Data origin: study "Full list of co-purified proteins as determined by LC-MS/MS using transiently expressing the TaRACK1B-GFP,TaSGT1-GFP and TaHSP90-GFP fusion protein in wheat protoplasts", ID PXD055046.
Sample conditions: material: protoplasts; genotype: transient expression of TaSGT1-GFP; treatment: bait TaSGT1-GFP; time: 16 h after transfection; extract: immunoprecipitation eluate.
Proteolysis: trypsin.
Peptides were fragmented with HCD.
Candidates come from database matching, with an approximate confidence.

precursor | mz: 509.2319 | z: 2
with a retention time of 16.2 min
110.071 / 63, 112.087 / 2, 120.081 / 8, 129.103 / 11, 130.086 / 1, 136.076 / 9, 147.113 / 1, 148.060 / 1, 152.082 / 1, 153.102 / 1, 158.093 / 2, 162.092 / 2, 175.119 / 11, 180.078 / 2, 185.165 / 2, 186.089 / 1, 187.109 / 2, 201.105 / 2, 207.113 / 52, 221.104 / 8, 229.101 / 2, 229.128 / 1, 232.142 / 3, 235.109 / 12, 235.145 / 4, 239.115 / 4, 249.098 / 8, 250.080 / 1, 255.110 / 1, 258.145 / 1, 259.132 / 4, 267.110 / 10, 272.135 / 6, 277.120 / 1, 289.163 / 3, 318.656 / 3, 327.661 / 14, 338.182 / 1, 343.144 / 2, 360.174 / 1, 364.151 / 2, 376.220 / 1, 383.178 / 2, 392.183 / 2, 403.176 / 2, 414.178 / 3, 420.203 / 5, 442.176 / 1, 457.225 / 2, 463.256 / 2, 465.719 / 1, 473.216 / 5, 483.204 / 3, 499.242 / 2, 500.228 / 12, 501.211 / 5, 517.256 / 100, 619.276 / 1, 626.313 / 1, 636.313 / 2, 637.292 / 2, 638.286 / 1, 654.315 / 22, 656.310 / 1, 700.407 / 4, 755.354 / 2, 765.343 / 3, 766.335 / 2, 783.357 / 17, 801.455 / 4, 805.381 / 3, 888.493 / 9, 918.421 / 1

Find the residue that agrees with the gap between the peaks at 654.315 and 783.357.
gap=129.042; residue=glutamate (E); residue mass=129.043

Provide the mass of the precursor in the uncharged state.
The calculation (m/z − 1.00728) × 2 returns 1016.449 Da.

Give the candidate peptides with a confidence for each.
1) SFEHPMNR (99%)

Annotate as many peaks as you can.
517.256,y4
110.071,H immonium
207.113,a2
654.315,y5
783.357,y6
327.661,y5++
235.109,b2
500.228,parent-H2O++
175.119,y1
267.110,int EH
249.098,int EH-H2O
120.081,F immonium
272.135,y2-NH3
501.211,b4
473.216,a4
420.203,y3
259.132,y4++
239.115,int EH-CO
765.343,y6-H2O
289.163,y2
483.204,b4-H2O
414.178,int FEH
343.144,int PMN
229.101,int PM
392.183,y6++
637.292,y5-NH3
112.087,R-NH3 immonium
383.178,y6-H2O++
499.242,y4-H2O
158.093,y1-NH3
364.151,b3
201.105,int PM-CO
766.335,y6-NH3
403.176,y3-NH3
277.120,int FE
465.719,y7++

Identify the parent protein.
DUF3700 domain-containing protein (CAMPLR22A2D_LOCUS1126, A0A3B6DQ20), residues 210 to 217; it is shared, with other genes numbering 2.

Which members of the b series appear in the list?
b2, b3 and b4.

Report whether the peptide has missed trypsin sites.
Count: 0.

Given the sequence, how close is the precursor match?
The expected m/z is 509.2322, making the error -0.5 ppm.